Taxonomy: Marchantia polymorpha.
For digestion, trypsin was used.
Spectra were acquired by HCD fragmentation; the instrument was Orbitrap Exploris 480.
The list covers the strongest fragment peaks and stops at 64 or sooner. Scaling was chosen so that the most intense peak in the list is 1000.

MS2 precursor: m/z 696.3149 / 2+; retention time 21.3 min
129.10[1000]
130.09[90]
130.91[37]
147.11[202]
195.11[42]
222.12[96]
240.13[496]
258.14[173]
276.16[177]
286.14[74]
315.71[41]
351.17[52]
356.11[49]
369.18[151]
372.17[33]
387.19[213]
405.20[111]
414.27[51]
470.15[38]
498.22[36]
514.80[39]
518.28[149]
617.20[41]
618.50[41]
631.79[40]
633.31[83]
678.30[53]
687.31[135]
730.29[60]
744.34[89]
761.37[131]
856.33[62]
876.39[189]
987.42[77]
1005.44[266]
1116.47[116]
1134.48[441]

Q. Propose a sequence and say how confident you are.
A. EKEEDQDLEEK, probable

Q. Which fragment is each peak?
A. y1 147.11; y2 276.16; y3 405.20; y4 518.28; y5 633.31; y6 761.37; y7 876.39; y8 1005.44; y9 1134.48; y10 2+ 631.79; b2 258.14; b3 387.19; b8 987.42; b9 1116.47; y1-H2O 129.10; y1-NH3 130.09; y6-NH3 744.34; b2-H2O 240.13; b3-H2O 369.18; b4-H2O 498.22; b7-H2O 856.33; precursor-H2O 2+ 687.31; internal LEE 372.17

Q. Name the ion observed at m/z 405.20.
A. The peak at m/z 405.20 is y3: the last 3 residues (EEK), charge 1+.

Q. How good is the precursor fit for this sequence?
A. The calculated m/z is 696.3123, so the error is +3.8 ppm.

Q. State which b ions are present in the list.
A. b2, b3, b8 and b9.

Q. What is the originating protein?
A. Nucleolar protein 14 (AXG93_777s1130, A0A176VRH7), residues 222 to 232.